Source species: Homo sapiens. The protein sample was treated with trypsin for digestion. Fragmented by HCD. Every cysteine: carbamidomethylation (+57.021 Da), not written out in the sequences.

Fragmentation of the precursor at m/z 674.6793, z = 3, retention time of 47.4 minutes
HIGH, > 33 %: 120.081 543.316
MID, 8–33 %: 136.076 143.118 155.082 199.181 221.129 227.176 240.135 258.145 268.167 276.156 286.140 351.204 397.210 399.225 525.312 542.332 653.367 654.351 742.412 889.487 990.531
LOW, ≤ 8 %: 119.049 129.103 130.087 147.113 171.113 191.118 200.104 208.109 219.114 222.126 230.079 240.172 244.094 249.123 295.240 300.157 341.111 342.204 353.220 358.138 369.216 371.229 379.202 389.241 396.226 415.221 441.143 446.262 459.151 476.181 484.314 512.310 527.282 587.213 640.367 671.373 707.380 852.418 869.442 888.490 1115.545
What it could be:
1. LLDGIQDNYTFAQPGIQ(deam)K [very high]
Modified residues: deamidation on Q17 | Molecular formula: C91H140N22O30 | Precursor error: +2.7 ppm | Explained intensity: 81% | Residues whose order the peaks leave open: D7-N8
Annotated peaks: y5 543.316 | F immonium 120.081 | a2 199.181 | Y immonium 136.076 | y7 742.412 | y6-NH3 654.351 | y2-H2O 258.145 | int PGIQ(deam) 397.210 | y8 889.487 | int LDG 286.140 | y9 990.531 | int PG 155.082 | int PGI 268.167 | y2 276.156 | b2 227.176 | int TF-CO 221.129 | int GI-CO 143.118 | b4 399.225 | y1-H2O 129.103 | y4 446.262 | a5 484.314 | int FA-CO 191.118 | b10-H2O 1115.545 | b5 512.310 | b3 342.204 | int TF 249.123 | b8 869.442 | int AQ 200.104 | y1 147.113 | int FA 219.114 | y1-NH3 130.087 | int DN 230.079 | int QD 244.094 | y3-H2O 371.229 | b8-NH3 852.418 | int GIQ(deam) 300.157 | y3 389.241 | int QPGI 396.226 | int QDN 358.138 | int GI 171.113 | y6 671.373 | b6 640.367